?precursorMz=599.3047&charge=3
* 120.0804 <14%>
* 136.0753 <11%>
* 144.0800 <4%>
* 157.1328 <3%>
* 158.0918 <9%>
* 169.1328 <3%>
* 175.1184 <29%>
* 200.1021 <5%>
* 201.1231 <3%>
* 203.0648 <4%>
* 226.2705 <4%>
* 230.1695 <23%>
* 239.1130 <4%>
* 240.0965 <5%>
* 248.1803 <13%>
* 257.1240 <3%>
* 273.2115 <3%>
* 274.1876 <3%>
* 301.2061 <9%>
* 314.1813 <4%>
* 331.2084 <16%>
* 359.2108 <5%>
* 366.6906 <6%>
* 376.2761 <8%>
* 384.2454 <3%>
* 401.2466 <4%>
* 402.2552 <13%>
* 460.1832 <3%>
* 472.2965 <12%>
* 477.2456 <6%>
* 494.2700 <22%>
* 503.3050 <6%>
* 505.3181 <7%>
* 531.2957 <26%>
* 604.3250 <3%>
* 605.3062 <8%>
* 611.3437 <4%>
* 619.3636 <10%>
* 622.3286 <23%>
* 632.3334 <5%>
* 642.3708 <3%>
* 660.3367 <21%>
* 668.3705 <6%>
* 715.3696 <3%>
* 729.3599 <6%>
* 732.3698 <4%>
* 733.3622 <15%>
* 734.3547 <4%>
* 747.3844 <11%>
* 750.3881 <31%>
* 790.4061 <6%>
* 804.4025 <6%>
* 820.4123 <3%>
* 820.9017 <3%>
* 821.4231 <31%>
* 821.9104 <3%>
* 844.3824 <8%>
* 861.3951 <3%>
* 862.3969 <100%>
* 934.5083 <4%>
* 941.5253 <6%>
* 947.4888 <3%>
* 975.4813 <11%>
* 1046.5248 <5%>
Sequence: [TMT6plex]-ATEESDLAQQYGVR
Assignment confidence: 0.99
Share of listed intensity explained: 72%; Cleavages seen: 12 of 13; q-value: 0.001; Protein's organism: Homo sapiens; Cleavage: one end was not made by the enzyme
Peak assignments:
  862.3969 b6
  750.3881 y6
  821.4231 y7
  175.1184 y1
  531.2957 b3
  230.1695 intact tag
  622.3286 y5
  494.2700 y4
  660.3367 b4
  331.2084 y3
  733.3622 y6-NH3
  402.2552 b2
  136.0753 immonium Y
  975.4813 b7
  301.2061 b1
  158.0918 y1-NH3
  605.3062 y5-NH3
  844.3824 b6-H2O
  729.3599 b5-H2O
  503.3050 a3
  804.4025 y7-NH3
  477.2456 y4-NH3
  1046.5248 b8
  200.1021 int(AQ)
  314.1813 y3-NH3
  934.5083 y8
  203.0648 int(SD)
  947.4888 a7
  274.1876 y2
  384.2454 b2-H2O
  257.1240 int(QQ)
  273.2115 a1

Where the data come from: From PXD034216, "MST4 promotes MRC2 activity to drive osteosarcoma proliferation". Organism: Homo sapiens. The sample: strain: SaOS-2; material: osteosarcoma cells; tmt mix: MST4 overexpression and empty vector control, three replicates each. Digestion of the proteins employed trypsin. Spectra were acquired by HCD fragmentation; the instrument was Orbitrap Fusion.